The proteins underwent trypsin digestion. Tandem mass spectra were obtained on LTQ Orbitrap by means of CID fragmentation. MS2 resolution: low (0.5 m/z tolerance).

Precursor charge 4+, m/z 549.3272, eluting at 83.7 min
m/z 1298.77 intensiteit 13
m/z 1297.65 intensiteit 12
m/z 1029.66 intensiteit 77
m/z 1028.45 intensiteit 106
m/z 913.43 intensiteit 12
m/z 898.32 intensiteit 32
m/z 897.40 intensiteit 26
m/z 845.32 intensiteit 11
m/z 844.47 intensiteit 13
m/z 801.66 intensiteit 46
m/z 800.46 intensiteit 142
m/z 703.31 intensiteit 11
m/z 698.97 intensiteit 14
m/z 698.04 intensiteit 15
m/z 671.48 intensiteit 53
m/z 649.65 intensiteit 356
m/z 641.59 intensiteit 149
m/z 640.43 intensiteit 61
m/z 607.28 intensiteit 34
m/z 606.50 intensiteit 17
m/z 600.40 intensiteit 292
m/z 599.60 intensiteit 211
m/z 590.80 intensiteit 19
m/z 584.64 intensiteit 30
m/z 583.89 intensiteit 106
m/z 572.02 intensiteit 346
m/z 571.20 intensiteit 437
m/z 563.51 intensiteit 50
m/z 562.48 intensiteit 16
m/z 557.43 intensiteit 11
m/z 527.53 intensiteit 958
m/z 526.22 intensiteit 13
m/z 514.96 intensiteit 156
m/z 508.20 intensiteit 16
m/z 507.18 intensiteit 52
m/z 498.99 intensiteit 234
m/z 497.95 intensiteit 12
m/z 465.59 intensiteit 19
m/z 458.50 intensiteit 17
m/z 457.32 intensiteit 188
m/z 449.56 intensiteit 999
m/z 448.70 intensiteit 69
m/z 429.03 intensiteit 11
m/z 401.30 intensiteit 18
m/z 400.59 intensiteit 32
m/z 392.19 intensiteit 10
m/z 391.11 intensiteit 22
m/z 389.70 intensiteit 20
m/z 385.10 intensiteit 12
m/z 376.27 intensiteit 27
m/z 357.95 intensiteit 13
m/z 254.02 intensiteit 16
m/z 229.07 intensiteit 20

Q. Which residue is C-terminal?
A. Lysine (K)

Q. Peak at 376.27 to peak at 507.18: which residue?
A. gap=130.91; residue=methionine (M); residue mass=131.04

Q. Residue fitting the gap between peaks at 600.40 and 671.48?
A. It works out to 71.08, which fits alanine (A) (residue mass 71.04).

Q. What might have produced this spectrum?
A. (+229.16)-LGSIAEIDLGVPPPVMK(+229.16)
Probability: 99%
Runners-up: none

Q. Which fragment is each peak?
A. 376.27 -> y1 +K(+229.16) | 507.18 -> y2 +M | 897.40 -> y6 | 449.56 -> y6^2 | 498.99 -> y7^2 +V | 527.53 -> y8^2 +G | 583.89 -> y9^2 +L | 641.59 -> y10^2 +D | 898.32 -> y15^2 | 600.40 -> b4 | 671.48 -> b5 +A | 457.32 -> b7^2 +EI | 1028.45 -> b8 +D | 514.96 -> b8^2 | 571.20 -> b9^2 +L | 599.60 -> b10^2 +G | 649.65 -> b11^2 +V | 640.43 -> b11-H2O^2 | 800.46 -> y5 or b6 | 508.20 -> y2 M+1

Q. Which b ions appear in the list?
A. b4, b5, b7, b8, b9, b10 and b11.

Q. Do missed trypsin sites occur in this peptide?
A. The peptide contains none.

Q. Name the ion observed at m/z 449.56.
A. The ion y6^2 gives the peak at m/z 449.56; it corresponds to the last 6 residues (PPPVMK), charge 2+.